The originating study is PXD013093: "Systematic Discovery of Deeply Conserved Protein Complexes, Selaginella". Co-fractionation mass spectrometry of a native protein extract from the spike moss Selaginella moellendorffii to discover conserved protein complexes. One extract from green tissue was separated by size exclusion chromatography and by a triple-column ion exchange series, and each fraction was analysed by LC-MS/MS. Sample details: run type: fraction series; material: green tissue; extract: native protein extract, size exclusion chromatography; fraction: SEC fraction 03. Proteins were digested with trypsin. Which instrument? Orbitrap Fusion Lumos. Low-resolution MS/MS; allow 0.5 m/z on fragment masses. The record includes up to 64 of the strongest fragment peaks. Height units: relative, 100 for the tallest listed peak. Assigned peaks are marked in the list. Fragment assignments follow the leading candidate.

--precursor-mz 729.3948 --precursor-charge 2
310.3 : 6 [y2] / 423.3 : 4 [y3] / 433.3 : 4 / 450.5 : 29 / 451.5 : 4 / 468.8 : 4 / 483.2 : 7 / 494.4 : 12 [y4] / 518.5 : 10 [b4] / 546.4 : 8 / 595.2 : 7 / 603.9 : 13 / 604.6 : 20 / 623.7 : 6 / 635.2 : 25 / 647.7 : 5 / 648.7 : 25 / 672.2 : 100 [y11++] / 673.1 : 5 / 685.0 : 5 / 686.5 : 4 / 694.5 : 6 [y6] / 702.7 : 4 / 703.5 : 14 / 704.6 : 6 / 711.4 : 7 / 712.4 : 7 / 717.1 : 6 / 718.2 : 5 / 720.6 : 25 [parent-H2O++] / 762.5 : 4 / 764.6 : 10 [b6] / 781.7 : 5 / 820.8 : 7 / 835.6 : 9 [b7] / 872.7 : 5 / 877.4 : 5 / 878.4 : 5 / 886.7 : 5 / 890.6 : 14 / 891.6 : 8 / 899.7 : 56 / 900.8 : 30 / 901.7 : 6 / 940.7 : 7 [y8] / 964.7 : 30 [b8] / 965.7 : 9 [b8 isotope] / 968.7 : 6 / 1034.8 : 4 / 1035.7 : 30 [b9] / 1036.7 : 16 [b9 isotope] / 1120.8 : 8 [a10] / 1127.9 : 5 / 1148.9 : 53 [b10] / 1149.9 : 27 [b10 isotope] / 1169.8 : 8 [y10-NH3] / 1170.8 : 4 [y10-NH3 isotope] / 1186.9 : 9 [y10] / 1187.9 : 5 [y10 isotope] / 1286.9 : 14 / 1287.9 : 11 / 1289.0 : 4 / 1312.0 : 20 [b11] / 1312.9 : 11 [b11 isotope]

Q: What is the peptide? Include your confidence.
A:
1) DRFVFVAEALYK, 0.99

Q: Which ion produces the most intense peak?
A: m/z 672.2: y11++, the last 11 residues (RFVFVAEALYK), charge 2+.